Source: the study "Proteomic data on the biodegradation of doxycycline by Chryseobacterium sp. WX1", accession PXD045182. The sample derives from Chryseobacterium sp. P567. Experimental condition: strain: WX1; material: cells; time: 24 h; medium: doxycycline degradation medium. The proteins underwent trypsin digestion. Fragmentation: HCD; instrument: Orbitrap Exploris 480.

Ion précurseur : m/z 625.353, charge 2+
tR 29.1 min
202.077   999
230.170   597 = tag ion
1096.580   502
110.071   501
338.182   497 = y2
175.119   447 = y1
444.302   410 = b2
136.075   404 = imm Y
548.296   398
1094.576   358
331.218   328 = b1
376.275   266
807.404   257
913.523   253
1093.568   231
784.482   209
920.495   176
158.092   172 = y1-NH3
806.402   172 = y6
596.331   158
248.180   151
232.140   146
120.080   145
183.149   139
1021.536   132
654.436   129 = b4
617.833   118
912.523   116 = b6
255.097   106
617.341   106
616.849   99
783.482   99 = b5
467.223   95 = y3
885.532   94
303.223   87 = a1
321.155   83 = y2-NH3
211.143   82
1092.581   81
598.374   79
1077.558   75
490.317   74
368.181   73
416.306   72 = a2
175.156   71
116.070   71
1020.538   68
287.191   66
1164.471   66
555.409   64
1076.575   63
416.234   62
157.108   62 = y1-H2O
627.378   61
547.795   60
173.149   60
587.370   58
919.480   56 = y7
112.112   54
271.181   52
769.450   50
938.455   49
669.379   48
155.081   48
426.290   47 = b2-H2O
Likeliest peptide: (tmt)-TLPIEEYR, probability 99%
Modified residues: a TMT 6/10/11-plex tag on the N-terminus
Molecular formula: C54[13C]4H93N12[15N]O17
Calculated monoisotopic mass: 1248.6917 Da
Intensity explained: 35%
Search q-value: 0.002
Neutral mass: 1248.691 Da
Peptide ends: one end was not made by the enzyme